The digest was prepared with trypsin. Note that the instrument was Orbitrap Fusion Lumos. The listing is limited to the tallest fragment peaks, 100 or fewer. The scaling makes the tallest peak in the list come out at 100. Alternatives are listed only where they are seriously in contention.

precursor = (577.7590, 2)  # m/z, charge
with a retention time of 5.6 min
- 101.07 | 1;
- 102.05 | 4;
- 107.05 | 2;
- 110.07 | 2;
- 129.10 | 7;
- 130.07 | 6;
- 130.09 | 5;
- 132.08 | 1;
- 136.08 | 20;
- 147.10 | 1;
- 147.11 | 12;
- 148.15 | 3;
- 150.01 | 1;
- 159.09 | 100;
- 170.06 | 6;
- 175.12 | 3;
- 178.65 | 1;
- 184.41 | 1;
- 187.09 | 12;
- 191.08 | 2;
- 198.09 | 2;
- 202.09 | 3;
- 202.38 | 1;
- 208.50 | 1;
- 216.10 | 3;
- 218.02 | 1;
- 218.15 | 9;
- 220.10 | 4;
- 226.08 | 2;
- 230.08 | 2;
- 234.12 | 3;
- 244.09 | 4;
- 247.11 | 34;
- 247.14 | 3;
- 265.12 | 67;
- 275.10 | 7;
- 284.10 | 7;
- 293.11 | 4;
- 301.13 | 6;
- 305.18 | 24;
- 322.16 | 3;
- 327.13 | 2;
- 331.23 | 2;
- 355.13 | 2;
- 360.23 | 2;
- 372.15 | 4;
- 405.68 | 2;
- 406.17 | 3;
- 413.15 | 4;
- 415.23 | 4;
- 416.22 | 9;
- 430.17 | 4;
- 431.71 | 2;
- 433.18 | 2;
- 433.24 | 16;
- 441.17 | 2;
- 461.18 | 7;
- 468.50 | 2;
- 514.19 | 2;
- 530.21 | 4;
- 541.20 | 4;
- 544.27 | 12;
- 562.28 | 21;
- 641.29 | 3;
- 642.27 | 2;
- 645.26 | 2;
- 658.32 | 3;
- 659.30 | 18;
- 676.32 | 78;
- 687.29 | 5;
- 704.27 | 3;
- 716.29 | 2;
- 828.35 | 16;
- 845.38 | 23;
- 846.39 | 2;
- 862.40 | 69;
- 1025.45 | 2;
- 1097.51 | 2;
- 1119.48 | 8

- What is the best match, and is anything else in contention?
  EYWNEQSAK
Confidence: 99%

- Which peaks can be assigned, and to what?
  159.09 → W immonium
676.32 → y6
862.40 → y7
265.12 → a2
305.18 → y3
845.38 → y7-NH3
562.28 → y5
136.08 → Y immonium
659.30 → y6-NH3
433.24 → y4
147.11 → y1
544.27 → y5-H2O
416.22 → y4-NH3
218.15 → y2
129.10 → y1-H2O
275.10 → b2-H2O
461.18 → b3-H2O
301.13 → int(WN)
130.09 → y1-NH3
430.17 → int(WNE)
293.11 → b2
372.15 → int(NEQ)
102.05 → a1
415.23 → y4-H2O
244.09 → int(NE)
704.27 → b5-H2O
658.32 → y6-H2O
216.10 → int(QS)
431.71 → y7^2+
226.08 → int(NE-H2O)
198.09 → int(QS-H2O)
101.07 → Q immonium

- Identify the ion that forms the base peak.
  It is W immonium at m/z 159.09: the immonium ion of tryptophan.

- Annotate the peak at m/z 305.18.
  The signal at m/z 305.18 is annotated y3: the last 3 residues (SAK), charge 1+.

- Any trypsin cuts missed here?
  None were missed.

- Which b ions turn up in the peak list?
  b2.